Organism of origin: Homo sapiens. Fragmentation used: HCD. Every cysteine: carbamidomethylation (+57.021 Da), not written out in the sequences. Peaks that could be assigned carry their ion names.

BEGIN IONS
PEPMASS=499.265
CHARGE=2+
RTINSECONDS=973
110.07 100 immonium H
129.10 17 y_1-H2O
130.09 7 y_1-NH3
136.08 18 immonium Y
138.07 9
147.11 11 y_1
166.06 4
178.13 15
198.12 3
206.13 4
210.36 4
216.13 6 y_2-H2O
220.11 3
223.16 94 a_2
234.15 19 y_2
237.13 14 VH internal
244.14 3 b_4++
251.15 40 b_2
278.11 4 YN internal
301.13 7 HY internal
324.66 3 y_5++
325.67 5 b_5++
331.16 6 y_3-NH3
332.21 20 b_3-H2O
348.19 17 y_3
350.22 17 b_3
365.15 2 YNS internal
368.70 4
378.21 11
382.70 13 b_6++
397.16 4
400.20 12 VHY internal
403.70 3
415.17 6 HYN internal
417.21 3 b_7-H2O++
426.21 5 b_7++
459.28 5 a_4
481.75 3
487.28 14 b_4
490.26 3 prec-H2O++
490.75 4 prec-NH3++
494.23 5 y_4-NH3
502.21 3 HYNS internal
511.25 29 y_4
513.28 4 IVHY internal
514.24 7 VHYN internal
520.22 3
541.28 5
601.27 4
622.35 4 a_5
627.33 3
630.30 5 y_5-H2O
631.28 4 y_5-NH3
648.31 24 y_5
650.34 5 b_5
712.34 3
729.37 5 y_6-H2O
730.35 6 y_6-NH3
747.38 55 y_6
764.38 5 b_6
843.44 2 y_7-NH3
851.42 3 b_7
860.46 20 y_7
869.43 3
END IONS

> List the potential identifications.
HIVHYNSK
Probability correct: 0.99
Other contenders: n/a

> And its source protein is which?
Carbonic anhydrase 6 (CA6, P23280), residues 138 to 145.

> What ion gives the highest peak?
The peak at m/z 110.07 is assigned to immonium H, which represents the immonium ion of histidine.

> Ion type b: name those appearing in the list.
b2, b3, b4, b5, b6 and b7.